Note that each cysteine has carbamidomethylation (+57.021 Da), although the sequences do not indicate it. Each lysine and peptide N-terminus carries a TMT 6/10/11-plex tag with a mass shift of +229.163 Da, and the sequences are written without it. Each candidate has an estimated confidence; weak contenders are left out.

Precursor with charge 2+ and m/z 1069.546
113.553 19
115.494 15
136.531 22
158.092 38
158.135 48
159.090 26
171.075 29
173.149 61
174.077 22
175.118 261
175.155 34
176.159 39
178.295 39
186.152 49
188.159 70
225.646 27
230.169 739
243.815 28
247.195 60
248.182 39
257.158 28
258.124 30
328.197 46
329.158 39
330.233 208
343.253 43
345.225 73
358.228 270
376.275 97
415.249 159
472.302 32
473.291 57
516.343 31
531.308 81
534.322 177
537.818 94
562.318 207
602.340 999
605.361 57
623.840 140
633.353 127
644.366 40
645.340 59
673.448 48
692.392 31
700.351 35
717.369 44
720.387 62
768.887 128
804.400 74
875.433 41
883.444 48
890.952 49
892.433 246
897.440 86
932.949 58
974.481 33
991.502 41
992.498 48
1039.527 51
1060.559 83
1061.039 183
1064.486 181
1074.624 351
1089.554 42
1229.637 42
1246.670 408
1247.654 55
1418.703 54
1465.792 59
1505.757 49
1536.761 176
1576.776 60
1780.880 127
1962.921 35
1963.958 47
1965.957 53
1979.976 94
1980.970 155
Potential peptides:
1. QGFASGDGDKDAWAVR | highly likely
PTMs: only the fixed ones
Formula: C88[13C]8H146N24[15N]2O29
Observed mass: 2137.077 Da
Termini: one end was not made by the enzyme
Fragment annotation:
  602.340 y(5)
  230.169 whole tag
  1246.670 y(9)
  1074.624 y(7)
  358.228 b(1)
  175.118 y(1)
  892.433 b(7)
  330.233 a(1)
  562.318 b(3)
  1061.039 precursor-NH3++
  1064.486 b(9)
  534.322 a(3)
  1536.761 b(11)
  415.249 b(2)
  623.840 y(9)++
  768.887 b(11)++
  633.353 b(4)
  1780.880 y(15)
  897.440 b(13)++
  1060.559 precursor-H2O++
  531.308 y(4)
  804.400 b(12)++
  345.225 y(3)
  720.387 b(5)
  1576.776 y(13)
  645.340 int. DGDK
  932.949 b(14)++
  473.291 int. DK
  605.361 a(4)
  1418.703 y(11)
  890.952 y(15)++
  1505.757 y(12)
  1963.958 b(15)
  328.197 y(3)-NH3
  717.369 y(6)
  1229.637 y(9)-NH3
  329.158 int. AWA
  158.092 y(1)-NH3
  700.351 y(6)-NH3
  692.392 a(5)
  258.124 int. AW
  257.158 y(2)-NH3
  159.090 imm(W)

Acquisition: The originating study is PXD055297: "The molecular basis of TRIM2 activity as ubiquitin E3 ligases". Organisms in this study: Homo sapiens and Mus musculus. The protease here was trypsin. Spectra were acquired by HCD fragmentation.